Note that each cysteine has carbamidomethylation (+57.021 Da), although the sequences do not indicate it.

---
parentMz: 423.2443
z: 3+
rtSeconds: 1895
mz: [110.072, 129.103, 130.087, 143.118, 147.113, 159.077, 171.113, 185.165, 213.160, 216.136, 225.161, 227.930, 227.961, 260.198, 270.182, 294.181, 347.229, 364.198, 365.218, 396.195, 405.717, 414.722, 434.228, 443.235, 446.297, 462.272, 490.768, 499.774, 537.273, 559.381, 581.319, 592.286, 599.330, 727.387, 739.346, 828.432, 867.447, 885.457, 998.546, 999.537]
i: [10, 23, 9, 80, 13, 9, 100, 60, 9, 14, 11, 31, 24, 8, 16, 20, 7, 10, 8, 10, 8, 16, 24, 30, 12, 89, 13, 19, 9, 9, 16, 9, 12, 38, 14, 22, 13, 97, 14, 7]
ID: VAVIGTGAHPAFK, confident
PTMs: none | Chemical formula: C59H94N16O15 | Error: +2.1 ppm | Intensity explained: 81% | Backbone bonds with an ion: 10 of 12 | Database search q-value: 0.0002 | Measured neutral mass: 1266.711 Da
Identified fragments: [(110.072, "immonium H"), (129.103, "y(1)-H2O+"), (130.087, "y(1)-NH3+"), (143.118, "a(2)+"), (147.113, "y(1)+"), (159.077, "internal GT"), (171.113, "b(2)+"), (185.165, "internal VI-CO"), (213.160, "internal VI"), (270.182, "b(3)+"), (294.181, "y(2)+"), (364.198, "y(7)++"), (365.218, "y(3)+"), (405.717, "y(8)-H2O++"), (414.722, "y(8)++"), (434.228, "y(9)-H2O++"), (443.235, "y(9)++"), (462.272, "y(4)+"), (490.768, "y(10)-H2O++"), (499.774, "y(10)++"), (599.330, "y(5)+"), (727.387, "y(7)+"), (828.432, "y(8)+"), (867.447, "y(9)-H2O+"), (885.457, "y(9)+"), (998.546, "y(10)+")]

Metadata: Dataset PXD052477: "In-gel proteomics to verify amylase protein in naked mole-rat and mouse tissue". Species in the dataset: Mus musculus and Heterocephalus glaber. Sample details: extract: in-gel tryptic digest. The protease used was trypsin. Peptides were fragmented with HCD and the spectra were recorded on Orbitrap Exploris 480.